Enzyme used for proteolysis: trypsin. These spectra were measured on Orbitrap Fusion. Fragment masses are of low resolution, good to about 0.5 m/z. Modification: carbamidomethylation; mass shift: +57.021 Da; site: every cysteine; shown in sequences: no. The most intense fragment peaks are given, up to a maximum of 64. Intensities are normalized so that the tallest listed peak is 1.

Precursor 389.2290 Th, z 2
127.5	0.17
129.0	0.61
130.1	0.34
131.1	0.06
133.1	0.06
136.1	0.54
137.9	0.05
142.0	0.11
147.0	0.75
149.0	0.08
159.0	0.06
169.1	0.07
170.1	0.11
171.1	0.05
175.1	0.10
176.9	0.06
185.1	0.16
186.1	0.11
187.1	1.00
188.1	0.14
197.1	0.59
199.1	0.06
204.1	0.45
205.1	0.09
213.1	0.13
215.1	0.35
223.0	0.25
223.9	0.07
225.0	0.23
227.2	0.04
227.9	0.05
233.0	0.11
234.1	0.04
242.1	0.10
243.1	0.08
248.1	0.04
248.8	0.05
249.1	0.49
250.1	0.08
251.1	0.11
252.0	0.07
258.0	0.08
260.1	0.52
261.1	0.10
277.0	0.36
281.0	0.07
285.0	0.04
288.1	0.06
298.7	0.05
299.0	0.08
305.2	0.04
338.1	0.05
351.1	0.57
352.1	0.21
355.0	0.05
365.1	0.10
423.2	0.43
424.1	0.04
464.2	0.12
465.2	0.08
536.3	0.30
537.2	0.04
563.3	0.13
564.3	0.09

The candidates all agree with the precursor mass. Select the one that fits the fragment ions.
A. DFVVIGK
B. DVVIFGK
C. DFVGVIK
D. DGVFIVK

The answer is DVVIFGK, option B.

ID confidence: secure
Peak annotations: y1-H2O 129.0, y1 147.0, a2 187.1, b2-H2O 197.1, y2 204.1, b2 215.1, y3 351.1, y4 464.2, y5 563.3